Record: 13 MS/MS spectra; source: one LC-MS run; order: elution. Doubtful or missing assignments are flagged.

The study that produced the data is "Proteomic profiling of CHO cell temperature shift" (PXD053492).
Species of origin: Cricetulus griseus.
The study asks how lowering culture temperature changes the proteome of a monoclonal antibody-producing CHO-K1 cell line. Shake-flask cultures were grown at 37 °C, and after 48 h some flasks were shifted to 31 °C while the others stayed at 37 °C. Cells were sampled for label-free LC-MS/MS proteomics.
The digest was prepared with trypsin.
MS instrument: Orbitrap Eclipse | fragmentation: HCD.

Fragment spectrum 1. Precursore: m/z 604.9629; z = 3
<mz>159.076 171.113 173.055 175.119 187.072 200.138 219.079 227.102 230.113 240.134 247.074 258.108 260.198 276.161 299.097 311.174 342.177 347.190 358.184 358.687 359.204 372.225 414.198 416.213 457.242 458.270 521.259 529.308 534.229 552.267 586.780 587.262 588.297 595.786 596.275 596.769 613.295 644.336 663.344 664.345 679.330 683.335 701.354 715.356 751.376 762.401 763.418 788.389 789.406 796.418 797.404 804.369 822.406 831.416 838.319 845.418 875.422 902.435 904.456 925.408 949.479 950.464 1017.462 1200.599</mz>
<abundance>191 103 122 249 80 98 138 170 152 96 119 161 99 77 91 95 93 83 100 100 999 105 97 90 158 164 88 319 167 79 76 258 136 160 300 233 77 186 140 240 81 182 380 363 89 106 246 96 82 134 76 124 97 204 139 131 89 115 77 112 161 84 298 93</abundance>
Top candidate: AKQEPELN[+0.9840]GGSGDAVPSR
Probability: 90%
Alternatives: AKQEPELNGGSGDAVPSR as its M+1 isotope [10%]
Bonds covered: 13 of 17
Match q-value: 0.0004
Annotated peaks (first sequence): 175.12 [y1], 359.20 [y3], 458.27 [y4], 529.31 [y5], 644.34 [y6], 701.35 [y7], 788.39 [y8], 845.42 [y9], 902.44 [y10], 1017.46 [y11], 200.14 [b2], 457.24 [b4], 683.34 [b6], 342.18 [b6++], 796.42 [b7], 414.20 [y9-H2O++], 311.17 [b3-NH3], 950.46 [b9-H2O]

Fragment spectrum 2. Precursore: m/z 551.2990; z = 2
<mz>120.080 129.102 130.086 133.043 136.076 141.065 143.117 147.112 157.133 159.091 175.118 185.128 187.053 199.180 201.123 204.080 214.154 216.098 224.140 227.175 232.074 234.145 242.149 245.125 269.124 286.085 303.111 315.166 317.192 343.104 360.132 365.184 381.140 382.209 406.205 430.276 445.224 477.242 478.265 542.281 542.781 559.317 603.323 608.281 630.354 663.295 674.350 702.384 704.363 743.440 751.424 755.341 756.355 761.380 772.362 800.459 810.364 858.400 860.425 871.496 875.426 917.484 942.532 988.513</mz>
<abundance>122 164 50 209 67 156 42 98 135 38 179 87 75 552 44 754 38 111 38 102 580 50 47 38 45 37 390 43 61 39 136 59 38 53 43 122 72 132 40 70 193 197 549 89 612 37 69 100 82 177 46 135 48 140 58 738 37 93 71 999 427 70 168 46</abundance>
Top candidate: LINGPEIMSK
Probability: 99%
Alternatives: none found
Bonds covered: 8 of 9
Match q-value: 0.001
Annotated peaks: 147.11 [y1], 234.15 [y2], 365.18 [y3], 478.27 [y4], 704.36 [y6], 761.38 [y7], 875.43 [y8], 988.51 [y9], 227.18 [b2], 129.10 [y1-H2O], 130.09 [y1-NH3], 858.40 [y8-NH3], 199.18 [a2]

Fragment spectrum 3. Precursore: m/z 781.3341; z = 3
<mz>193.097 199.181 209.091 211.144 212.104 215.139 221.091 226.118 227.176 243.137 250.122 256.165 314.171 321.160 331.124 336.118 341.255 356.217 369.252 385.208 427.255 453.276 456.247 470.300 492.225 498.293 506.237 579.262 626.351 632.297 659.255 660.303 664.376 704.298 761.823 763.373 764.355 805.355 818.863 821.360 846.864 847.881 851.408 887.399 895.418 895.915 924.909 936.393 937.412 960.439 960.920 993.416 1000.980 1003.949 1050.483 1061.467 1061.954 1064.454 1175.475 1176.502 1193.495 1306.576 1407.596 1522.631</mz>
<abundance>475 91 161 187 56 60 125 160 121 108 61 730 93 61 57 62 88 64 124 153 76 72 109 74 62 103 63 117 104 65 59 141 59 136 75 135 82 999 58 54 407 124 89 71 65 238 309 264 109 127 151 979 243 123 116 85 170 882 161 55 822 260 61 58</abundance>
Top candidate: GYDSAGVGLDGGNDKDWEANACK
Probability: 99%
Alternatives: none found
Bonds covered: 12 of 22
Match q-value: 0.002
Annotated peaks: 250.12 [y2], 321.16 [y3], 506.24 [y5], 821.36 [y7], 936.39 [y8], 1407.60 [y13], 704.30 [y13++], 1522.63 [y14], 761.82 [y14++], 846.86 [y16++], 924.91 [y18++], 960.44 [y19++], 1003.95 [y20++], 1061.47 [y21++], 221.09 [b2], 336.12 [b3], 887.40 [y17-H2O++], 193.10 [a2], 331.12 [internal-DSAG], 385.21 [internal-VGLD]

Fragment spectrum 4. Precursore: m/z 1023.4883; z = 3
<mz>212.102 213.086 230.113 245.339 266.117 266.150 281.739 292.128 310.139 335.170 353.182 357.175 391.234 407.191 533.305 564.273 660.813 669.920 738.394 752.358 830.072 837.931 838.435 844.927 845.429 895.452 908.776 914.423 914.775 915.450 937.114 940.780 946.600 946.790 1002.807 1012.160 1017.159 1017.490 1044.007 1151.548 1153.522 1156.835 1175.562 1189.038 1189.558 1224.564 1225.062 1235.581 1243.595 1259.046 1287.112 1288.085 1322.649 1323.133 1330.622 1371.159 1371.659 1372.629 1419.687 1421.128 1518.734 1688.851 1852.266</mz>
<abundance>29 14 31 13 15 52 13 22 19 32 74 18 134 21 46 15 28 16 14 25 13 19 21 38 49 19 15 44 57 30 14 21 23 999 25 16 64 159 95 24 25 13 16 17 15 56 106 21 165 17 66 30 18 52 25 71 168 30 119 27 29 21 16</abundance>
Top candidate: QTPPASPSSQPAEDRPPSSPIYEDAAPFK as its M+1 isotope
Probability: 90%
Alternatives: none found
Bonds covered: 12 of 28
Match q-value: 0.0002
Annotated peaks: 391.23 [y3], 533.31 [y5], 1518.73 [y14], 837.93 [y15++], 895.45 [y16++], 1044.01 [y19++], 1151.55 [y21++], 1243.60 [y23++], 1287.11 [y24++], 1322.65 [y25++], 1371.16 [y26++], 1419.69 [y27++], 946.79 [y27+++], 230.11 [b2], 212.10 [b2-H2O], 213.09 [b2-NH3], 310.14 [b3-NH3], 407.19 [b4-NH3], 564.27 [b6-H2O], 1330.62 [b26-NH3++], 1017.16 [parent-H2O+++], 1017.49 [parent-NH3+++], 266.15 [internal-PPA], 353.18 [internal-PPAS], 838.44 [y15++ iso1], 1371.66 [y26++ iso1]

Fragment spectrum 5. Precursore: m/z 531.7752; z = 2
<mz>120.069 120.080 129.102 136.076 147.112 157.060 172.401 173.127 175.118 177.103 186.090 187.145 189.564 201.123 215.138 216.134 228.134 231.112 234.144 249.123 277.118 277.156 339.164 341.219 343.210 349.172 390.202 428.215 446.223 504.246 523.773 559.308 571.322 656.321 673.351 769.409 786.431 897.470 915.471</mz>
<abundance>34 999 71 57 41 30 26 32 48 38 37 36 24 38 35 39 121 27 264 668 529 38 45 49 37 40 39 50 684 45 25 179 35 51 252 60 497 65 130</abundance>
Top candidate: FELNLPDSK
Probability: 99%
Alternatives: none found
Bonds covered: 8 of 8
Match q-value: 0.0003
Annotated peaks: 147.11 [y1], 234.14 [y2], 349.17 [y3], 446.22 [y4], 559.31 [y5], 673.35 [y6], 786.43 [y7], 915.47 [y8], 277.12 [b2], 390.20 [b3], 504.25 [b4], 129.10 [y1-H2O], 216.13 [y2-H2O], 428.22 [y4-H2O], 656.32 [y6-NH3], 769.41 [y7-NH3], 897.47 [y8-H2O], 249.12 [a2], 228.13 [internal-LN], 341.22 [internal-LNL], 120.08 [imm(F)]

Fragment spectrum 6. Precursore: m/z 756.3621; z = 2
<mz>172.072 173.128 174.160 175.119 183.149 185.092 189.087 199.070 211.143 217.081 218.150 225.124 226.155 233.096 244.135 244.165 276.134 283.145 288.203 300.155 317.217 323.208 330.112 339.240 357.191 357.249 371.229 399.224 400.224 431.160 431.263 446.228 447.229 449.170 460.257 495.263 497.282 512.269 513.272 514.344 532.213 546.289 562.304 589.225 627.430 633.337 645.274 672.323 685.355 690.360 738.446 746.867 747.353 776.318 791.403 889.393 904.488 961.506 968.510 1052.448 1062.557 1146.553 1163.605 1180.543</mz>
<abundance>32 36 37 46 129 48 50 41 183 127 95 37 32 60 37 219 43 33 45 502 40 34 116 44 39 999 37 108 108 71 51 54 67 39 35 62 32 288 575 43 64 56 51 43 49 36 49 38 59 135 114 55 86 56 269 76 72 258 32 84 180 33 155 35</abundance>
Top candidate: DTMTTGLTGAMNVAK as its M+1 isotope
Probability: 99%
Alternatives: none found
Bonds covered: 12 of 14
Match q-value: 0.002
Annotated peaks: 218.15 [y2], 317.22 [y3], 431.26 [y4], 562.30 [y5], 633.34 [y6], 690.36 [y7], 791.40 [y8], 904.49 [y9], 961.51 [y10], 1062.56 [y11], 1163.61 [y12], 217.08 [b2], 449.17 [b4], 199.07 [b2-H2O], 330.11 [b3-H2O], 431.16 [b4-H2O], 532.21 [b5-H2O], 589.23 [b6-H2O], 189.09 [a2], 746.87 [parent-H2O++], 747.35 [parent-NH3++]

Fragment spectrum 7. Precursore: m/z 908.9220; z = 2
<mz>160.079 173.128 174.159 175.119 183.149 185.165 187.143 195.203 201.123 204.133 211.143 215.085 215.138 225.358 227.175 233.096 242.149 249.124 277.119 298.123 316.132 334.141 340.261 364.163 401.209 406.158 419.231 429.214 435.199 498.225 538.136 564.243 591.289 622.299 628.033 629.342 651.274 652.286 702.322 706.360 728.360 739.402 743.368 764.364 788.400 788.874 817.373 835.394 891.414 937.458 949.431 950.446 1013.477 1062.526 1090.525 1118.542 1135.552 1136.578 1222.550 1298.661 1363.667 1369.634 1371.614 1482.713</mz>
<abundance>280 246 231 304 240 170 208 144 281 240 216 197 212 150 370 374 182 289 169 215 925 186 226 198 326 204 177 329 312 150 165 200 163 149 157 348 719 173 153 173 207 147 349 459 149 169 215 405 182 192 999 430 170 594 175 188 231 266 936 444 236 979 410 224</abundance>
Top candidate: MTTLFC[+57.0215]INALSEAC[+57.0215]GK as its M+1 isotope
Probability: 99%
Alternatives: none found
Bonds covered: 13 of 15
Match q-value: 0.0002
Annotated peaks: 204.13 [y2], 364.16 [y3], 435.20 [y4], 564.24 [y5], 651.27 [y6], 764.36 [y7], 835.39 [y8], 949.43 [y9], 1062.53 [y10], 1222.55 [y11], 1369.63 [y12], 1482.71 [y13], 233.10 [b2], 334.14 [b3], 817.37 [y8-H2O], 215.09 [b2-H2O], 316.13 [b3-H2O], 429.21 [b4-H2O], 173.13 [internal-LS-CO], 187.14 [internal-TL-CO], 201.12 [internal-LS], 215.14 [internal-TL]

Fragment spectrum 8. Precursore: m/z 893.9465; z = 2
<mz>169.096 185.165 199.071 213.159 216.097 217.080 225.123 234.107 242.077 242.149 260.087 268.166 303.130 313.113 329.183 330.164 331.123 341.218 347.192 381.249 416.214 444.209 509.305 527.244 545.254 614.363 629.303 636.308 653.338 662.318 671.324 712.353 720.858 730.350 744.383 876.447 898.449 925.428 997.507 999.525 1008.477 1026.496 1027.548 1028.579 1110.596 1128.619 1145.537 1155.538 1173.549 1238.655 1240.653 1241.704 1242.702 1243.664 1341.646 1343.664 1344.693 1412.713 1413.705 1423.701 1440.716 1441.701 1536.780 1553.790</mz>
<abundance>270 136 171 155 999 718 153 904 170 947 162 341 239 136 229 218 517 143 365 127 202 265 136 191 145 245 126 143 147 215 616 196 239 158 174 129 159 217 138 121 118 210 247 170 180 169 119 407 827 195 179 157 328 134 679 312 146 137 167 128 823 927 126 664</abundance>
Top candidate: TIPYSDKLFEM[+15.9949]VLGSA
Probability: 55%
Alternatives: anything else [45%]
Annotated peaks: 234.11 [y3], 347.19 [y4], 1110.60 [y10], 1341.65 [b11], 671.32 [b11++], 1440.72 [b12], 720.86 [b12++], 1553.79 [b13], 216.10 [y3-H2O], 329.18 [y4-H2O], 662.32 [b11-H2O++], 1423.70 [b12-NH3], 712.35 [b12-NH3++], 1536.78 [b13-NH3], 1412.71 [a12], 1413.71 [a12 iso1]

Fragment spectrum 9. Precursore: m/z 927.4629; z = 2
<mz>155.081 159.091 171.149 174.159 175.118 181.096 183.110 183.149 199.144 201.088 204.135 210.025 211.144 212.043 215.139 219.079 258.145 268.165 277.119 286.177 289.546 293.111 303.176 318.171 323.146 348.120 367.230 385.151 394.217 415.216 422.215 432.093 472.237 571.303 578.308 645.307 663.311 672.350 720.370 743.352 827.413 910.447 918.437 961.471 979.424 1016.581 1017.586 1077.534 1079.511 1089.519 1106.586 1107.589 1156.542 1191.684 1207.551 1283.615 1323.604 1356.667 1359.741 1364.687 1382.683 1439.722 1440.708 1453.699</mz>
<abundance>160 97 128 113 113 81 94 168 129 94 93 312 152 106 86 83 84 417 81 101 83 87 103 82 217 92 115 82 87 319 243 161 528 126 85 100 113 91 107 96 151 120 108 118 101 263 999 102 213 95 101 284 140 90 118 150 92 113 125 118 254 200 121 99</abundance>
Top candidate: GQHVPGSPFQFTVGPLGE
Probability: 90%
Alternatives: none found
Bonds covered: 8 of 17
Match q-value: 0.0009
Annotated peaks: 318.17 [y3], 415.22 [y4], 472.24 [y5], 571.30 [y6], 672.35 [y7], 323.15 [b3], 422.22 [b4], 663.31 [b7], 1283.62 [b12], 1382.68 [b13], 1439.72 [b14], 720.37 [b14++], 1077.53 [y10-NH3], 645.31 [b7-H2O], 743.35 [b8-NH3], 1364.69 [b13-H2O], 394.22 [a4], 258.15 [internal-TVG], 268.17 [internal-GPL], 367.23 [internal-VGPL]

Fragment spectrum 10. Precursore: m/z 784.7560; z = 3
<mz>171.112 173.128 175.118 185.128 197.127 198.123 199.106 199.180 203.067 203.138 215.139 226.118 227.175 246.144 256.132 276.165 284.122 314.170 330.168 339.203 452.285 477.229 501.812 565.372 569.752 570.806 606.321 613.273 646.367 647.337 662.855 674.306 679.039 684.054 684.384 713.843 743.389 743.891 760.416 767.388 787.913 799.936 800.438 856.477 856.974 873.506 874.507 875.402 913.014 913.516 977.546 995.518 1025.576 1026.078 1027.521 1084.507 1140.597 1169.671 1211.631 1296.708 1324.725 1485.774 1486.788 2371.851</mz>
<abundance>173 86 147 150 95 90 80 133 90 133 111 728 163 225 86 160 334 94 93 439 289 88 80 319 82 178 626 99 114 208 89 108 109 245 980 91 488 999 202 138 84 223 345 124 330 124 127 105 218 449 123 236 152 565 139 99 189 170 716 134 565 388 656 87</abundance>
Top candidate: DSVPQ[+0.9840]LLLPEEEKLIIEETR
Probability: 55%
Alternatives: DSVPQLLLPEEEKLIIEETR as its M+1 isotope [40%]
Annotated peaks (first sequence): 175.12 [y1], 276.17 [y2], 647.34 [y5], 760.42 [y6], 873.51 [y7], 1485.77 [y12], 743.39 [y12++], 799.94 [y13++], 856.48 [y14++], 913.01 [y15++], 977.55 [y16++], 1026.08 [y17++], 684.38 [y17+++], 203.07 [b2], 284.12 [b3-H2O], 787.91 [b14-H2O++], 800.44 [y13++ iso1], 874.51 [y7 iso1], 913.52 [y15++ iso1], 1486.79 [y12 iso1]

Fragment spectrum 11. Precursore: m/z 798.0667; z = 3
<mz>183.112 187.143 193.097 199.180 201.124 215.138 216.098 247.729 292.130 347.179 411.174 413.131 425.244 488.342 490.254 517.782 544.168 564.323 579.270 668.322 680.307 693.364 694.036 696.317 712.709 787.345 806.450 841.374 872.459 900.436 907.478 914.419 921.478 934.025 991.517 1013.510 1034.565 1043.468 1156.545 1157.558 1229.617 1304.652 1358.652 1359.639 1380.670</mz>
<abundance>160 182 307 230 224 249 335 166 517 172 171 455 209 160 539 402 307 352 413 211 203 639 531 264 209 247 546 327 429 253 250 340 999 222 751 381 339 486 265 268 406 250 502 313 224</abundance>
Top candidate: C[+39.9949]LGPPAAHLLSEELDLEFNKR
Probability: 70%
Alternatives: anything else [30%]
Annotated peaks: 564.32 [y4], 693.36 [y5], 806.45 [y6], 921.48 [y7], 1034.57 [y8], 517.78 [y8++], 907.48 [y15++], 991.52 [y17++], 712.71 [y19+++], 411.17 [b4], 579.27 [b6], 787.35 [b8], 900.44 [b9], 1013.51 [b10], 1229.62 [b12], 1358.65 [b13], 183.11 [internal-LS-H2O], 201.12 [internal-LS]

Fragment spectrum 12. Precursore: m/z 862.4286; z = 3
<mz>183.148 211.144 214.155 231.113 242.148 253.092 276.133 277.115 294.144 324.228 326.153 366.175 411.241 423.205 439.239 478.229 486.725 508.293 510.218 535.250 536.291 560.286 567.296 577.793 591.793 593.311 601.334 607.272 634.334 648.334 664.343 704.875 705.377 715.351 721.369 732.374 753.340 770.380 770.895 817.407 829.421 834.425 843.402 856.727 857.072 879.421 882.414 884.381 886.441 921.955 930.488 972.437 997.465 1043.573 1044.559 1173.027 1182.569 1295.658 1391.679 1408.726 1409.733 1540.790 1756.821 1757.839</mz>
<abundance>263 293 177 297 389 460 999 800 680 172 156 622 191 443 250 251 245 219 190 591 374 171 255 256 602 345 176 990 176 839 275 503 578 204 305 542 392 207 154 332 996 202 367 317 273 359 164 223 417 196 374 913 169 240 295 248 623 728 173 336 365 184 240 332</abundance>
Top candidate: DHLPPPGEEPLILMC[+57.0215]GPPPMIQF
Probability: 90%
Alternatives: none found
Bonds covered: 13 of 22
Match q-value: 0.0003
Annotated peaks: 294.14 [y2], 732.37 [y6], 829.42 [y7], 886.44 [y8], 253.09 [b2], 366.18 [b3], 560.29 [b5], 843.40 [b8], 972.44 [b9], 486.73 [b9++], 535.25 [b10++], 1182.57 [b11], 591.79 [b11++], 1295.66 [b12], 648.33 [b12++], 1408.73 [b13], 704.88 [b13++], 1756.82 [b16], 276.13 [y2-H2O], 277.12 [y2-NH3], 715.35 [y6-NH3], 183.15 [internal-LP-CO], 211.14 [internal-LP], 214.16 [internal-IQ-CO], 242.15 [internal-IQ], 324.23 [internal-PLI], 326.15 [internal-PPM], 423.21 [internal-PPPM], 478.23 [internal-PPPGE], 510.22 [internal-PPGEE], 536.29 [internal-PPPMI], 567.30 [internal-PPMIQ], 607.27 [internal-PPPGEE], 664.34 [internal-PPPMIQ], 705.38 [b13++ iso1], 1409.73 [b13 iso1], 1757.84 [b16 iso1]

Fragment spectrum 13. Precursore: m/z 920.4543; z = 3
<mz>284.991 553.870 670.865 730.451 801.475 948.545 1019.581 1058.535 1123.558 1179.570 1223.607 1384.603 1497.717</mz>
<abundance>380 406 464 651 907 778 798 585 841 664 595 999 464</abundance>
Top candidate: AGWSLEDVDLFEINEAFAAVSAAIAK and a sodium ion in place of a proton (+21.982 Da), position not fixed by the fragments
Probability: 40%
Alternatives: anything else [60%]
Annotated peaks: 730.45 [y8], 801.48 [y9], 948.55 [y10], 1019.58 [y11], 1058.54 [y20++], 1384.60 [b12], 1497.72 [b13]